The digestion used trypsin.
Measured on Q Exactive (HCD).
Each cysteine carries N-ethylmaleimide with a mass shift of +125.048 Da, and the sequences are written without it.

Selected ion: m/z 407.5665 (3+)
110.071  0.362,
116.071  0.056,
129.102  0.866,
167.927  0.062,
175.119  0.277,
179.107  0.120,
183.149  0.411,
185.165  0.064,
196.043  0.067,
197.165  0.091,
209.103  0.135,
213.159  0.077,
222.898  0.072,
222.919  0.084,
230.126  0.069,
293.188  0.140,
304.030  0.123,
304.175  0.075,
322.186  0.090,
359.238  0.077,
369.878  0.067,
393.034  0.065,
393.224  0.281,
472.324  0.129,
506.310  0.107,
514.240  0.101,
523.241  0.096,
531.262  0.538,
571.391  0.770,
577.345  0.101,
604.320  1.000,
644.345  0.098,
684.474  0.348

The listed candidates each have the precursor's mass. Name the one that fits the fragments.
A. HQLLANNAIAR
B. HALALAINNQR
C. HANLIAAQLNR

B. b and y ions matched in the spectrum: 2 for A, 8 for B and 2 for C.

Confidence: confident
Matched peaks: 175.119 y1, 531.262 y4, 644.345 y5, 209.103 b2, 322.186 b3, 393.224 b4, 506.310 b5, 577.345 b6, 514.240 y4-NH3, 304.175 b3-H2O, 110.071 immonium H